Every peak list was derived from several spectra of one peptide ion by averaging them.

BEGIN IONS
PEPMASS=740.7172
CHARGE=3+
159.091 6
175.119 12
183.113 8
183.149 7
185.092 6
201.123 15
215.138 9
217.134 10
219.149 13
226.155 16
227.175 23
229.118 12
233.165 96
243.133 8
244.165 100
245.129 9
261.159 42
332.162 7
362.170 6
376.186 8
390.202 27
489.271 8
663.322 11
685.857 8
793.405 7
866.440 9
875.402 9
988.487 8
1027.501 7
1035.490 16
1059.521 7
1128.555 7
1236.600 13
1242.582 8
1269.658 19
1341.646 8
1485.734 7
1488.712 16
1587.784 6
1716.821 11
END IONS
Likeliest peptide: FIEVFVDTPLAIC(+57.02)EARDPK
Match confidence: 99%
Molecular formula: C101H158N24O30S | Theoretical neutral mass: 2219.1296 Da | Share of listed intensity explained: 66% | Bonds covered: 10 of 18 | Taxon: Escherichia coli | Order not fixed by the main ion series: F1-I2, F5-V6, P9-L10, C13-D17, P18-K19
Marked peaks: 244.17 -> y2; 875.40 -> y7; 988.49 -> y8; 1059.52 -> y9; 1269.66 -> y11; 685.86 -> y12²⁺; 1485.73 -> y13; 866.44 -> y15²⁺; 261.16 -> b2; 390.20 -> b3; 489.27 -> b4; 226.16 -> y2-H2O; 233.17 -> a2; 201.12 -> EV-CO internal; 215.14 -> IE-CO internal; 229.12 -> EV internal; 243.13 -> IE internal; 362.17 -> FVD internal; 376.19 -> EVF internal

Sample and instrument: This sample is of Escherichia coli origin. Fragmentation: HCD.